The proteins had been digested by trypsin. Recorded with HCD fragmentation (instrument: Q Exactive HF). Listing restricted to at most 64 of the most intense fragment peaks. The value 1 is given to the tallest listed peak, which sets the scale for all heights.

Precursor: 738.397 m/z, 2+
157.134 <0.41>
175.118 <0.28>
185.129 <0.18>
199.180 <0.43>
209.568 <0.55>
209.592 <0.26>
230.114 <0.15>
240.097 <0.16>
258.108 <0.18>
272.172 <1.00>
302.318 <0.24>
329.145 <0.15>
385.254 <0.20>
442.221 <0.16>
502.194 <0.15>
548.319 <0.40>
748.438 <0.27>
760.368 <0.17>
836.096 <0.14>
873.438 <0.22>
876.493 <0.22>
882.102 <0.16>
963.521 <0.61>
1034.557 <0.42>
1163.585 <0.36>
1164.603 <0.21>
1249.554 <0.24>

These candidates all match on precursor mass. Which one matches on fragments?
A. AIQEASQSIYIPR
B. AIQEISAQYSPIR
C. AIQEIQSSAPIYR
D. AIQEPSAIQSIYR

The answer is A.

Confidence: 0.99
Fragment assignments: y2 (272.17) | y8 (963.52) | y9 (1034.56) | a2 (157.13) | y4 (548.32) | y10 (1163.59) | y1 (175.12) | y6 (748.44) | y7 (876.49) | y3 (385.25) | internal QE (258.11) | b2 (185.13) | b4 (442.22) | internal QE-H2O (240.10) | internal QEA (329.15) | internal QE-CO (230.11)